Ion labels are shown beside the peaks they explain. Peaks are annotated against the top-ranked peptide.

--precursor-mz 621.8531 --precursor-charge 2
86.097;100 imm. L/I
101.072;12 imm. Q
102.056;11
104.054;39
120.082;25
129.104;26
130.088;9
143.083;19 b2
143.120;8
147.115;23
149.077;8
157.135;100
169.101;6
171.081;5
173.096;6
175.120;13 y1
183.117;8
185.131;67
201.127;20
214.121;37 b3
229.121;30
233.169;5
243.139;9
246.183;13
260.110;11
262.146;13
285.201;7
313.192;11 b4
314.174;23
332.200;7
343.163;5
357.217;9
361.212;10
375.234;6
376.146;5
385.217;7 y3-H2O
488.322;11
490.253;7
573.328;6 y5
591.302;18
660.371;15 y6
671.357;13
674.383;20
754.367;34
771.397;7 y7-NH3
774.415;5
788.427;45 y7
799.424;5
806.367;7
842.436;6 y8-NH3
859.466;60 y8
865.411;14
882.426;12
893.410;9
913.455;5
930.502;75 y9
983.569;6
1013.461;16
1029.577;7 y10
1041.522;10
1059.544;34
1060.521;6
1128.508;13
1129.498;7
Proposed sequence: AAAVAAQSGILDR - 99%
Modified residues: none
Calculated mass: 1241.6728 Da
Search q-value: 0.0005
From protein: Sulfide:quinone oxidoreductase, mitochondrial (SQOR, Q9Y6N5)
Protein positions: 346-358
Organism: Homo sapiens
Observed mass: 1241.692 Da
Cleavage: one end was not made by the enzyme
Residues whose order the peaks leave open: G9-D12

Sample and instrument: In terms of species, the sample is from Homo sapiens. Enzyme used for proteolysis: trypsin. Instrument = Q Exactive; fragmentation = HCD.